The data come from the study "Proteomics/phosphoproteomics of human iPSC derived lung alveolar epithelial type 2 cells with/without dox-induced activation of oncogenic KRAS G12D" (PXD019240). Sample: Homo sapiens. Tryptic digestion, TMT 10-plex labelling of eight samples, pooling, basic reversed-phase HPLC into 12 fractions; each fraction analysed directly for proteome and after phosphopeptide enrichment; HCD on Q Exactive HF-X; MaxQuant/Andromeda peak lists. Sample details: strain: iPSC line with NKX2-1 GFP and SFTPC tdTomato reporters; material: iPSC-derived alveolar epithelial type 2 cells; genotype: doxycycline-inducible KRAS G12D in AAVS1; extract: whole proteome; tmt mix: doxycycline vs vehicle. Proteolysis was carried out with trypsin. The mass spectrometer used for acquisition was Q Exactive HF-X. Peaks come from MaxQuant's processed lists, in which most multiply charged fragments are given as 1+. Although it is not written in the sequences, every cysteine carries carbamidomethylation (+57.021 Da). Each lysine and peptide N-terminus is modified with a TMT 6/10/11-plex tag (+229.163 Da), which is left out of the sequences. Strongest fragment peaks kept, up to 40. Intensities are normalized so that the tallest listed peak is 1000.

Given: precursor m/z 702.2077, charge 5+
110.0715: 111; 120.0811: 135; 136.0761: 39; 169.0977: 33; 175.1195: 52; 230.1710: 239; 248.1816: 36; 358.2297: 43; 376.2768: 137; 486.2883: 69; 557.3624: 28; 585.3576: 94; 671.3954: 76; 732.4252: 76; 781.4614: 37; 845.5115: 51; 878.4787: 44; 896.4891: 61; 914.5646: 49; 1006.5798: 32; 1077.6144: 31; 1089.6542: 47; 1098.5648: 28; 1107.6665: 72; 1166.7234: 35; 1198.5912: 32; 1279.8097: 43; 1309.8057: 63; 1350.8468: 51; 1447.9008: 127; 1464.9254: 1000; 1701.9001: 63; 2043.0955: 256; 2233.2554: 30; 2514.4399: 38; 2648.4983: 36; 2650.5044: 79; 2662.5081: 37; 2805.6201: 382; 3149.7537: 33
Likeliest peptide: QQVFIMAATNRPDIIDPAILRPGRLDK
Probability correct: 0.90
Chemical formula: C151[13C]8H266N42[15N]2O42S; Share of listed intensity explained: 66%; Taxon: Homo sapiens
Fragment ions:
1464.93,y11
2043.10,b16
230.17,cleaved tag
376.28,y1
120.08,imm. F
1447.90,y11-NH3
585.36,b3
732.43,b4
486.29,b2
1701.90,b13
1350.85,y10-NH3
845.51,b5
914.56,y6
358.23,b1
1279.81,y9-NH3
2514.44,y21-NH3
2662.51,y22
1166.72,y8-NH3
169.10,int PA
557.36,a3